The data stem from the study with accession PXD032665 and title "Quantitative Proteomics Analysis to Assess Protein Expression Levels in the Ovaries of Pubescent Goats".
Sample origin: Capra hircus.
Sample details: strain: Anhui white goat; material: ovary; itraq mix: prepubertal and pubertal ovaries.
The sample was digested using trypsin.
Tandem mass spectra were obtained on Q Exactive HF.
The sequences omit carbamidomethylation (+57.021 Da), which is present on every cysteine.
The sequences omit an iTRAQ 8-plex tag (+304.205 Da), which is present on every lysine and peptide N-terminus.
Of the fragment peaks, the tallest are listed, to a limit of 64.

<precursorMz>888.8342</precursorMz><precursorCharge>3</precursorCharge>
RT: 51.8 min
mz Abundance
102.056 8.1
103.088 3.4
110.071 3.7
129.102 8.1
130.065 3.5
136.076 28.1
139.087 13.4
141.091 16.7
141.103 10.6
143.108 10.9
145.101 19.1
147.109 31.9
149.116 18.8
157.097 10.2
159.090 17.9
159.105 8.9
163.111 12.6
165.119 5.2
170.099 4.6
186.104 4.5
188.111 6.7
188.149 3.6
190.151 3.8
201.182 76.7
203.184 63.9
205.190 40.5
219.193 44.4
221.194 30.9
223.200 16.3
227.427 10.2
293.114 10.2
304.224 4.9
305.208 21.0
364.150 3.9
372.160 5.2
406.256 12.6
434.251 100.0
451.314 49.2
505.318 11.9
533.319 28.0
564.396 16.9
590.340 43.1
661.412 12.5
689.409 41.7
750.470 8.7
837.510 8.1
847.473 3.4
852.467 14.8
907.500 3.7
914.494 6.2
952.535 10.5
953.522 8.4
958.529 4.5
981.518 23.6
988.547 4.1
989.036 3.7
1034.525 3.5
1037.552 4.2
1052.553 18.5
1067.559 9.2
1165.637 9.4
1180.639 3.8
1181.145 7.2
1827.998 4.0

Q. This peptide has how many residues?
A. 15 residues in total.

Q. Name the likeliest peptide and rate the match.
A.
1) EVGVYEALKDDSWLK: confident

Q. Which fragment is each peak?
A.
y1+	451.314
y2+	564.396
y3+	750.470
y4+	837.510
y5+	952.535
y6+	1067.559
y11++	988.547
b1+	434.251
b2+	533.319
b3+	590.340
b4+	689.409
b5+	852.467
b6+	981.518
b7+	1052.553
b8+	1165.637
b11+	1827.998
b11++	914.494
b7-H2O+	1034.525
a1+	406.256
a2+	505.318
a4+	661.412
a6+	953.522
int VG-CO	129.102
int VG	157.097
int YE	293.114
int YEA	364.150
imm(E)	102.056
imm(Y)	136.076
imm(W)	159.090
cleaved tag	305.208

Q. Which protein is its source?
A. Malate dehydrogenase (MDH1, A0A452EQW7), residues 206 to 220 (shared; other genes: 1).

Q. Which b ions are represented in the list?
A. b1, b2, b3, b4, b5, b6, b7, b8 and b11.